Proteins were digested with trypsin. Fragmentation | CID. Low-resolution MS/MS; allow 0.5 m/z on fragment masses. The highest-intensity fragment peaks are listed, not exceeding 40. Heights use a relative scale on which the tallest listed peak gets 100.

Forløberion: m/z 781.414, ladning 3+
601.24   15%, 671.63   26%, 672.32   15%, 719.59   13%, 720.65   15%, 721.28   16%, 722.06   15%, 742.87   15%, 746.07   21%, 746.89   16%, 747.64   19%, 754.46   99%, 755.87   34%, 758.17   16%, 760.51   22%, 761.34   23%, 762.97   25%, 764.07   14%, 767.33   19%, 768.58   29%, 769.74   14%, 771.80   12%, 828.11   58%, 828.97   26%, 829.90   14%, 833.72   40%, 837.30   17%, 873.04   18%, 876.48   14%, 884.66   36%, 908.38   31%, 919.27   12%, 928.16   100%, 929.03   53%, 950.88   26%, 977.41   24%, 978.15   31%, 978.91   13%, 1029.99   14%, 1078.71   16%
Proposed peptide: ADN[+0.9840]SVSLTIPLLYDAELHLTR - leaning, 65%; else anything else - doubtful, 35%
Neutral mass: 2341.220 Da
Marked peaks: 672.32 y11(2+), 721.28 y12(2+), 768.58 y6 or y13-18(2+), 828.11 y14(2+), 884.66 y15(2+), 928.16 y16(2+), 977.41 b18(2+) or y17(2+), 1078.71 y19(2+)